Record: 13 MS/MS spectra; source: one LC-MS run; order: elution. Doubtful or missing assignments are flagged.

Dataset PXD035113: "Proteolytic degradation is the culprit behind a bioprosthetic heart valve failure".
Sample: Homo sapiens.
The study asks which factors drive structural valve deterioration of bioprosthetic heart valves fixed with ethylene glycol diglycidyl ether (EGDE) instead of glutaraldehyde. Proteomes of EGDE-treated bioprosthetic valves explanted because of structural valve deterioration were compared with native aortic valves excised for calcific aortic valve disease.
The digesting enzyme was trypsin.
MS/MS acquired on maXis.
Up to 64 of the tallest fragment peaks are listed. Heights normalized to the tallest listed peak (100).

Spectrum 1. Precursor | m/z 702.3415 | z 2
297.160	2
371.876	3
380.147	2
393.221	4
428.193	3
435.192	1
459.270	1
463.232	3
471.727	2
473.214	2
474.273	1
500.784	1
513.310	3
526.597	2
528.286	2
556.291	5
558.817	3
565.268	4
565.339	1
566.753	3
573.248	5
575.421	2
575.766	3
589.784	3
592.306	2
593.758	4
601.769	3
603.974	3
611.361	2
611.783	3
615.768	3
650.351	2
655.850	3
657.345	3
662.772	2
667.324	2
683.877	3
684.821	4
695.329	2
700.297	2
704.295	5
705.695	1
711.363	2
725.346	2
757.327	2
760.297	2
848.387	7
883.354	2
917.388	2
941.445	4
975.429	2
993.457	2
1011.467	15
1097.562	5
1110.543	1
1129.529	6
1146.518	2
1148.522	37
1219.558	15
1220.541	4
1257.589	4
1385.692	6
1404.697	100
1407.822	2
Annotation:
- y4, 463.23
- y7 +EQQ, 848.39
- y8 +Y, 1011.47
- y9 +H, 1148.52
- y10 +A, 1219.56
- b4, 393.22
- b5 +Y, 556.29
- b8 +EQQ, 941.45
- b10 +MG, 1129.53
- b10++, 565.27
- b11 +Q, 1257.59
- y8-H2O, 993.46
- y10-NH3++, 601.77
- b6-H2O, 667.32
Ranking:
1. AIAHYEQQMGQK - very strong, 99%
Precursor error: +1.5 ppm | Share of listed intensity explained: 33%

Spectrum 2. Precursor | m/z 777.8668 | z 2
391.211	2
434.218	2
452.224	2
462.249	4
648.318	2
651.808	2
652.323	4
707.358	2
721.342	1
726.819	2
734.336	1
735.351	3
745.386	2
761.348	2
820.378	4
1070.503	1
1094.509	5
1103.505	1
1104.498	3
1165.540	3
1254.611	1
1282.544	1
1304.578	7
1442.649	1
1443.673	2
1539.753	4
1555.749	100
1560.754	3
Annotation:
- y6, 820.38
- y8 +PW, 1103.51
- y11 +GGS, 1304.58
- b5, 452.22
- b7 +PW, 735.35
- b5-H2O, 434.22
- a7, 707.36
Ranking:
1. LHGGSPWPPC[Carbamidomethyl]QYR - strong, 90%
Precursor error: -0.5 ppm | Share of listed intensity explained: 12%

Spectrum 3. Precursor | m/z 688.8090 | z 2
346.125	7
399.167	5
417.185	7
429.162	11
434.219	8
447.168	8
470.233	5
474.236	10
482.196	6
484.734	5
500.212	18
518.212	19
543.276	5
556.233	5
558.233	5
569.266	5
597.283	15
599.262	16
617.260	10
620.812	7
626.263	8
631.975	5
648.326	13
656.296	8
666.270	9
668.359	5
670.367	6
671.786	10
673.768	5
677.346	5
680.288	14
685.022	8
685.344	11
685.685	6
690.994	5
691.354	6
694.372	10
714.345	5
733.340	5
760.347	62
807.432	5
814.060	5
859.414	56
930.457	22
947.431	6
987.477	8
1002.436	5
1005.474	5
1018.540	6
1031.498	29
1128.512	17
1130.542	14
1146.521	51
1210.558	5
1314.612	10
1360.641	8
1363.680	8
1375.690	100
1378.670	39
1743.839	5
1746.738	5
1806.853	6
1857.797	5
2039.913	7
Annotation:
- y3 +C[Carbamidomethyl]VR, 434.22
- y4 +Y, 597.28
- y5 +Y, 760.35
- y6 +V, 859.41
- y7 +A, 930.46
- b6, 617.26
- p-NH3++, 680.29
Ranking:
1. AEDMAVYYC[Carbamidomethyl]VR - strong, 90%
Precursor error: +9.7 ppm | Share of listed intensity explained: 23%

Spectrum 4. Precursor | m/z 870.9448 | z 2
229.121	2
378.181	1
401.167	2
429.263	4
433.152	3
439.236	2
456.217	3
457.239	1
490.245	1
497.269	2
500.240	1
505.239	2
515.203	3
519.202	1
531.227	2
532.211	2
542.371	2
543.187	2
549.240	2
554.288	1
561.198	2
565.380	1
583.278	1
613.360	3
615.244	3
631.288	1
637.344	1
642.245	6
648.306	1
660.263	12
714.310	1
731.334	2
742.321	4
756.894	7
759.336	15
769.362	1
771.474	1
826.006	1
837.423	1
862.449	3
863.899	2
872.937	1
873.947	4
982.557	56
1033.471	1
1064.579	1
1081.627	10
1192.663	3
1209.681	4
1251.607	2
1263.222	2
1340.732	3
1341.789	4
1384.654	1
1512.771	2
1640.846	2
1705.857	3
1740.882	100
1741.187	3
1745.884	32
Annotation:
- y5, 542.37
- y9, 982.56
- y10 +V, 1081.63
- y11 +Q, 1209.68
- y12 +M, 1340.73
- y14 +GD, 1512.77
- y14++, 756.89
- b2 +VE, 229.12
- b4 +GD, 401.17
- b5 +M, 532.21
- b6 +Q, 660.26
- b7 +V, 759.34
- y10-NH3, 1064.58
- y11-NH3, 1192.66
- b6-H2O, 642.25
- b7-NH3, 742.32
- p-NH3++, 862.45
- p, 1740.88
Ranking:
1. VEGDMQVPDLDIKGPK - strong, 90%
Precursor error: -0.8 ppm | Share of listed intensity explained: 69%

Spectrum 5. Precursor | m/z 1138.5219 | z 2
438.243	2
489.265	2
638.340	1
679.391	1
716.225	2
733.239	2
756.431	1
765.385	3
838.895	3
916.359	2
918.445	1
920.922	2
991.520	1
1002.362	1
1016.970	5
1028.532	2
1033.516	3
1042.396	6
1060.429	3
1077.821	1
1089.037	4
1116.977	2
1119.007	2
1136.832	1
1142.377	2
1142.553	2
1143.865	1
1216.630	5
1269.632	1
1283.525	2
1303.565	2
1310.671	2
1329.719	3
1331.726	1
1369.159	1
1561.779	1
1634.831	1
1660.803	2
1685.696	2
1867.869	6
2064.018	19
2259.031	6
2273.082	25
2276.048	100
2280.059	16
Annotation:
- y5, 489.27
- y9, 991.52
- y11 +PQ, 1216.63
- y12 +L, 1329.72
- y18++, 1016.97
- b9, 1060.43
- b9-H2O, 1042.40
- p, 2276.05
Ranking:
1. ENC[Carbamidomethyl]PAC[Carbamidomethyl]SQLPQNIQFSPSAK - strong, 90%
Precursor error: -3.0 ppm | Share of listed intensity explained: 50%

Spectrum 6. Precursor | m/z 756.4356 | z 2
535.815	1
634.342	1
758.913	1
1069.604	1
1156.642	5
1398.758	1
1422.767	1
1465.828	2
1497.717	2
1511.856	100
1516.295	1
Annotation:
- y10, 1069.60
- y11 +S, 1156.64
- y13 +LE, 1398.76
- y12-H2O++, 634.34
- p, 1511.86
Ranking:
1. LLESPATALGDIRR - weak, 60%

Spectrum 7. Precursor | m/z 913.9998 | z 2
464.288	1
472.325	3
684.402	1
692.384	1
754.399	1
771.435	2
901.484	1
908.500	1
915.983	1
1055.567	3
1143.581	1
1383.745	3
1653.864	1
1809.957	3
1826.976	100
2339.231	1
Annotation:
- y4, 472.33
- y6 +PD, 684.40
- y7 +S, 771.44
- y8 +H, 908.50
- y9 +F, 1055.57
- y12 +SQI, 1383.75
- y12++, 692.38
- b11, 1143.58
- y15-NH3, 1653.86
- b8-H2O, 754.40
- b9-H2O, 901.48
- p, 1826.98
Ranking:
1. GVTSVSQIFHSPDLAIR - strong, 90%
Precursor error: +9.0 ppm | Share of listed intensity explained: 95%

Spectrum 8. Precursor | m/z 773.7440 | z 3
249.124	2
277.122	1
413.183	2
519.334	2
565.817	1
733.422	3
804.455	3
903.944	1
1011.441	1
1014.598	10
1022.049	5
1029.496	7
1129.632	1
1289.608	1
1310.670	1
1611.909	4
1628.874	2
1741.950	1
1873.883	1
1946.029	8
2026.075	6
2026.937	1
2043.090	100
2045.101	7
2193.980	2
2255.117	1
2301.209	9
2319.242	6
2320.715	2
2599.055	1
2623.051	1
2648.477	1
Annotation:
- y4, 519.33
- y6 +VD, 733.42
- y7 +A, 804.46
- y9 +PL, 1014.60
- y10 +D, 1129.63
- y14, 1628.87
- y15 +L, 1741.95
- y17 +GF, 1946.03
- y18 +P, 2043.09
- y18++, 1022.05
- b2 +EF, 277.12
- y18-NH3, 2026.08
- b4-H2O, 413.18
- a2, 249.12
Ranking:
1. EFPGFLENQKDPLAVDKIMK - strong, 90%
Precursor error: +5.2 ppm | Share of listed intensity explained: 75%

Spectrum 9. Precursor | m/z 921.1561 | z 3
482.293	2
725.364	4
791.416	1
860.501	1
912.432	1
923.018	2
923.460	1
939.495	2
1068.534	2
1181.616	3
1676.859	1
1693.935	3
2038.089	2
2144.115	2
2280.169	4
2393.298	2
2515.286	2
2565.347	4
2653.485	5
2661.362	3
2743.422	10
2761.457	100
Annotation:
- y6, 725.36
- y8 +TI, 939.50
- y9 +E, 1068.53
- y10 +I, 1181.62
- y19, 2280.17
- y22 +TAI, 2565.35
- b5, 482.29
- b8 +HQL, 860.50
- b15, 1693.94
- p, 2761.46
Ranking:
1. VPTAIHQLYLDSNKIETIPNGYFK - strong, 90%
Precursor error: -0.8 ppm | Share of listed intensity explained: 80%

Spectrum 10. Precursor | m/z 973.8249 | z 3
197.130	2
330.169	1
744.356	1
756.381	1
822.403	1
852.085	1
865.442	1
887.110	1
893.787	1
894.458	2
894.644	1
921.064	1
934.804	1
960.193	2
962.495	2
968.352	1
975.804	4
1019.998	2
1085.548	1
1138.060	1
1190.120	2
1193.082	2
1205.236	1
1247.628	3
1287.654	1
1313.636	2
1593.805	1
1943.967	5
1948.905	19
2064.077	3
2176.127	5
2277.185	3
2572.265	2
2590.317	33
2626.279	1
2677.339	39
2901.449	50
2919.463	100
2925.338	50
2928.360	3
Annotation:
- y13, 1593.81
- y18, 2176.13
- y19 +T, 2277.19
- y22 +PDT, 2590.32
- y23 +S, 2677.34
- b3 +EIS, 330.17
- b7, 744.36
- b10 +LLD, 1085.55
- b23, 2626.28
- b23++, 1313.64
- y22-H2O, 2572.27
- b21-NH3++, 1190.12
- b22-NH3++, 1247.63
- p, 2919.46
Ranking:
1. EISPDTTLLDLQNNDISELRKDDFK - strong, 90%
Precursor error: +0.7 ppm | Share of listed intensity explained: 55%

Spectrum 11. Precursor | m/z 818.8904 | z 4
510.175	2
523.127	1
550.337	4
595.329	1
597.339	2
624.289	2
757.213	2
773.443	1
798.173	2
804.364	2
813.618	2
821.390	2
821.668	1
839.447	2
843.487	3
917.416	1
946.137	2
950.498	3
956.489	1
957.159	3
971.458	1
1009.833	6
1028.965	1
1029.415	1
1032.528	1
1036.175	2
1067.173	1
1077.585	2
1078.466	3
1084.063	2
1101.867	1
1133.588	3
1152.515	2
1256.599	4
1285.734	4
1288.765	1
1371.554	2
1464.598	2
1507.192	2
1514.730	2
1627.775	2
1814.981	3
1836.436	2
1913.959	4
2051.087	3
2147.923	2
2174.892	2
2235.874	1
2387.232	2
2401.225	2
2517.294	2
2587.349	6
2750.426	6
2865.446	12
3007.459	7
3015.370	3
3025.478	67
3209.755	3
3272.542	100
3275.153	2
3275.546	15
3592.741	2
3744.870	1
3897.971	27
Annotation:
- y7, 843.49
- y9++ +KQ, 550.34
- y11 +SV, 1285.73
- y18++, 1084.06
- y19++ +V, 1133.59
- y21+++ +LH, 839.45
- y22 +A, 2587.35
- y23 +Y, 2750.43
- y24 +D, 2865.45
- y25 +C[Carbamidomethyl], 3025.48
- b4, 523.13
- b6 +YA, 757.21
- b25++, 1507.19
- y25-H2O, 3007.46
- b17-NH3++, 1029.42
- b18-H2O++, 1078.47
- p, 3272.54
Ranking:
1. SC[Carbamidomethyl]C[Carbamidomethyl]DYALHVDITHWNDSVKQEVQNLIK - strong, 90%
Precursor error: -2.0 ppm | Share of listed intensity explained: 62%

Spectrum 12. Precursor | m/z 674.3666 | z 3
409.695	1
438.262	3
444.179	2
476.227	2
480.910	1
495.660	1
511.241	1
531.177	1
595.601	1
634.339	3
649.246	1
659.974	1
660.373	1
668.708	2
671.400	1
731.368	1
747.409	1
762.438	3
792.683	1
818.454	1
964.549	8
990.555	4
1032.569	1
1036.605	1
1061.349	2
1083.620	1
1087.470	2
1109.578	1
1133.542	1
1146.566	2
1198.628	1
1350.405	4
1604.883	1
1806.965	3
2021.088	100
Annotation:
- y6, 634.34
- y7 +K, 762.44
- y8++ +L, 438.26
- y9 +D, 990.56
- y16, 1806.97
- b10, 1146.57
- p, 2021.09
Ranking:
1. TLFGRDLLDDLKSELTGK - strong, 90%
Precursor error: -3.0 ppm | Share of listed intensity explained: 71%

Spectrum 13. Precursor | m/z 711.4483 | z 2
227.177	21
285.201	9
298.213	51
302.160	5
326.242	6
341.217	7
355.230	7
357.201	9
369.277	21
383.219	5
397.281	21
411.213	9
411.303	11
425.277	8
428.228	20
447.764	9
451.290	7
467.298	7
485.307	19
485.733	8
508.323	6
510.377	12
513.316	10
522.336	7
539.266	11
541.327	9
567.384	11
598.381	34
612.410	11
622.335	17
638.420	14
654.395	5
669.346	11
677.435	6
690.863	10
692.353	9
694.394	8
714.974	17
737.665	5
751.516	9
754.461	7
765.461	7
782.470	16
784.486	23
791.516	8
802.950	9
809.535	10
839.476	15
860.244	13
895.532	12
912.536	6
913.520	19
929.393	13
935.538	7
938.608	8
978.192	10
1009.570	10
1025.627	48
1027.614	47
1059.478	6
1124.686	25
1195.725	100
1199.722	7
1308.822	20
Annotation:
- y4, 485.31
- y5 +L, 598.38
- y6 +W, 784.49
- y7 +Q, 912.54
- y8 +L, 1025.63
- y8++, 513.32
- y9 +V, 1124.69
- y10 +A, 1195.73
- y11 +L, 1308.82
- b2 +IL, 227.18
- b3 +A, 298.21
- b4 +V, 397.28
- b6 +LQ, 638.42
- y4-H2O, 467.30
- internal-VLQ, 341.22
- internal-LQW, 428.23
Ranking:
1. ILAVLQWLQLPK - very strong, 99%
Precursor error: +1.0 ppm | Share of listed intensity explained: 46%